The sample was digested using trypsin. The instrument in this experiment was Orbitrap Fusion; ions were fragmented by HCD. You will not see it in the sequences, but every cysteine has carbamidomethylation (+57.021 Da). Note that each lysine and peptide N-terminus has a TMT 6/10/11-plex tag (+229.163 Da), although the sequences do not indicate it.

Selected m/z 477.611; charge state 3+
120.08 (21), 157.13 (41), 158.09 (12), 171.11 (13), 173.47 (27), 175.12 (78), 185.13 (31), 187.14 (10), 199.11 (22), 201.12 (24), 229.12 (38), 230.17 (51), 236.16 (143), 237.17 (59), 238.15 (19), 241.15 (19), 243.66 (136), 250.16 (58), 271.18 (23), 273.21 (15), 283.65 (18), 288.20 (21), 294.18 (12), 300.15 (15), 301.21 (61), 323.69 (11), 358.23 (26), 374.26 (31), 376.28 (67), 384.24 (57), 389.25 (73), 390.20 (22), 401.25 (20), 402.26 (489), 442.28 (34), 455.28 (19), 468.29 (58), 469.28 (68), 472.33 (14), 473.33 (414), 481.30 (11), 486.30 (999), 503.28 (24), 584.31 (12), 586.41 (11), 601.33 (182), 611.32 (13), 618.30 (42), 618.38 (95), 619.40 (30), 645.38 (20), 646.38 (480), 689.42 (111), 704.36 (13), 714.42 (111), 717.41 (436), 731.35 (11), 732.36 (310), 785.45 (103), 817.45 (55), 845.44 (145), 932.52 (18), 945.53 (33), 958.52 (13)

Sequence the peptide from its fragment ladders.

With a charge of 3+, the precursor at m/z 477.611 amounts to 1429.811 Da as a neutral molecule.

The y ladder begins at 19.018 (water plus a proton) and is read from the C-terminus:
y1 175.12: +156.10 = R
y2 288.20: +113.08 = L/I
y3 389.25: +101.05 = T
y4 486.30: +97.05 = P
y5 601.33: +115.03 = D
y6 714.42: +113.09 = L/I
y7 785.45: +71.03 = A
y8 932.52: +147.07 = F
Gap from the last y ion to MH+: 498.30 = a gap that this step does not resolve

b series | from N-terminus | start H+ (1.007):
b1 301.21: +300.20 = A with the terminal +229.16
b2 402.26: +101.05 = T
b4 646.38: +244.12 = a gap that fits F + P, or L/I + M (order open)
b5 717.41: +71.03 = A
b7 945.53: +228.12 = a gap that fits D + L/I, or E + V (order open)

The complement of y 932.52 lies 97.05 from b 402.26: P

The peptide in the match is ATPFALDPTIR, at 1429.813 Da by calculation. Note that the steps do not separate L from I.

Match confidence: confident, 99%
What each peak is:
120.08: Imm-F
157.13: internal-AL-CO
158.09: y1-NH3
171.11: internal-TP-CO
175.12: y1
185.13: internal-AL
199.11: internal-TP
201.12: internal-LD-CO
229.12: internal-LD
230.17: cleaved tag
243.66: y4²⁺
271.18: y2-NH3
273.21: a1
288.20: y2
300.15: internal-ALD
301.21: b1
374.26: a2
384.24: b2-H2O
389.25: y3
402.26: b2
468.29: y4-H2O
469.28: y4-NH3
481.30: b3-H2O
486.30: y4
584.31: y5-NH3
601.33: y5
618.38: a4
646.38: b4
689.42: a5
714.42: y6
717.41: b5
785.45: y7
932.52: y8
945.53: b7
Apparently also in the isolation window: CIDNLLPK (3+), giving y1 376.28, y2 473.33, b2 503.28, y3 586.41, b4 732.36, b5 845.44, b6 958.52